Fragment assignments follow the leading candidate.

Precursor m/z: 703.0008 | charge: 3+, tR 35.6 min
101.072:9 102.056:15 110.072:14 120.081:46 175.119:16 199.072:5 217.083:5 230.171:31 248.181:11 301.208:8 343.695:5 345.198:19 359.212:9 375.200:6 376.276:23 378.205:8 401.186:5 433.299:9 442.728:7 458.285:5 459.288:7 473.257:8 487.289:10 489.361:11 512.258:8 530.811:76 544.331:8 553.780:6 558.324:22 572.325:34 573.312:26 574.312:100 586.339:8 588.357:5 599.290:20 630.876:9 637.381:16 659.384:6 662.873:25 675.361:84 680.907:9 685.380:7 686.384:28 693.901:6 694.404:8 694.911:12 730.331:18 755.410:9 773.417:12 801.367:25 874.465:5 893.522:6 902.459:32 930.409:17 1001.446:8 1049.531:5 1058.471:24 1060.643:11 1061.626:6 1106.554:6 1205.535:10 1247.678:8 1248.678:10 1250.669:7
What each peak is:
101.07 → imm(Q)
102.06 → imm(E)
110.07 → imm(H)
120.08 → imm(F)
175.12 → y1
230.17 → whole tag
301.21 → b1
375.20 → y3
401.19 → y7 2+
459.29 → a2
487.29 → b2
512.26 → y4
558.32 → b3
599.29 → y5
686.38 → b4
730.33 → y6
755.41 → b5-H2O
773.42 → b5
801.37 → y7
874.47 → a6
902.46 → b6
930.41 → y8
1001.45 → y9
1049.53 → b7
1058.47 → y10
1106.55 → b8
1205.54 → y11
Match: (tmt)-AWAQSEFGAEAMSHAER 99%
Mods: a TMT 6/10/11-plex tag on the N-terminus; Molecular formula: C88[13C]4H136N25[15N]O29S; Monoisotopic mass: 2105.9792 Da; Mass error: +0.7 ppm; Bond coverage: 15 of 16; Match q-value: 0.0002; Protein: G protein-coupled receptor associated sorting protein 2 (Gprasp2, D4A542); Position in protein: 131-147; Organism: Rattus norvegicus; Measured neutral mass: 2105.981 Da; Order not shown by the fragments: A15-E16

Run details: The analysed material came from Rattus norvegicus. Experimental condition: material: adenohypophysis; multiplexed conditions: negative control and GnRH (gonadorelin) treated. Protein digestion was performed with trypsin. Tandem mass spectra were obtained on Q Exactive HF by means of HCD fragmentation.